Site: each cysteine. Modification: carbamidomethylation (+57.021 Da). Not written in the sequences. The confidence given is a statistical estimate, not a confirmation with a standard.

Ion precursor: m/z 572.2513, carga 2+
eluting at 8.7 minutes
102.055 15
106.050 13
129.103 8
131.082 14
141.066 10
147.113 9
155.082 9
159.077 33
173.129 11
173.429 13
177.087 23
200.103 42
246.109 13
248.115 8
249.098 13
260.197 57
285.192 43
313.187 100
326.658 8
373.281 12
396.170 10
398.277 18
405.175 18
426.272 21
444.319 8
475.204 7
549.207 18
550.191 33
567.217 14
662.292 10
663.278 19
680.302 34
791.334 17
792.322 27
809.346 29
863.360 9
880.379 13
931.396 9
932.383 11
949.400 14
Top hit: QHEGDLEASAS [confident]
Modifications: none
Elemental formula: C45H70N14O21
Monoisotopic mass: 1142.4840 Da
Precursor mass error: +3.5 ppm
Matched intensity: 49%
Backbone bonds with an ion: 6 of 10
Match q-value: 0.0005
Termini: one end was not made by the enzyme
Residues whose order the peaks leave open: Q1-D5
Peak assignments: 106.05 -> y1 +S, 177.09 -> y2 +A, 567.22 -> b5, 680.30 -> b6 +L, 809.35 -> b7 +E, 405.18 -> b7^2+, 880.38 -> b8 +A, 159.08 -> y2-H2O, 246.11 -> y3-H2O, 248.12 -> b2-H2O, 249.10 -> b2-NH3, 549.21 -> b5-H2O, 550.19 -> b5-NH3, 662.29 -> b6-H2O, 663.28 -> b6-NH3, 791.33 -> b7-H2O, 792.32 -> b7-NH3, 396.17 -> b7-H2O^2+, 863.36 -> b8-NH3, 949.40 -> b9-H2O, 475.20 -> b9-H2O^2+, 102.06 -> imm. E

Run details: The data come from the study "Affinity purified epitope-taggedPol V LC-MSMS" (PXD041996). Sample species: Arabidopsis thaliana. Recorded for this sample: strain: T87 cell line; material: cultured cells; genotype: stably expressing 3xFLAG-10xHis-NRPE1 and GFP; extract: anti-FLAG affinity purified Pol V complex; medium: JPL3 medium. Protease used: trypsin. The instrument was Q Exactive, and the fragmentation method was HCD.